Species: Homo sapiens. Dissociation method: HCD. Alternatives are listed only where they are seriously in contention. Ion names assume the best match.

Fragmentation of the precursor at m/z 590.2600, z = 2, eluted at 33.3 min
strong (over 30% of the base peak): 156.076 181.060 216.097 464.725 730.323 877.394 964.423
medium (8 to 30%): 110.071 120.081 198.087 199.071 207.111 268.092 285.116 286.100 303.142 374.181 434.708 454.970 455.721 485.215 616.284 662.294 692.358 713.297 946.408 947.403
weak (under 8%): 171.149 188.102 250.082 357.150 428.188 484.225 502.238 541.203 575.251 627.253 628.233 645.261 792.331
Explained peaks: 110.07 = imm(H) | 120.08 = imm(F) | 156.08 = y1 | 188.10 = a2 | 198.09 = b2-H2O | 199.07 = b2-NH3 | 216.10 = b2 | 285.12 = b3-H2O | 286.10 = b3-NH3 | 303.14 = y2 | 357.15 = y6-NH3++ | 374.18 = y3 | 428.19 = int(NNQA) | 484.23 = y4-H2O | 485.22 = y4-NH3 | 502.24 = y4 | 616.28 = y5 | 713.30 = y6-NH3 | 730.32 = y6 | 946.41 = y8-H2O | 947.40 = y8-NH3 | 964.42 = y8
Best hit: SQSFNNQAFH [firm]
Theoretical neutral mass: 1178.5105 Da; Error: -4.3 ppm; Explained intensity: 70%; Source protein: Serine/threonine-protein phosphatase 4 regulatory subunit 4 (PPP4R4, Q6NUP7); Protein positions: 773-782; Order not shown by the fragments: S1-Q2, S3-F4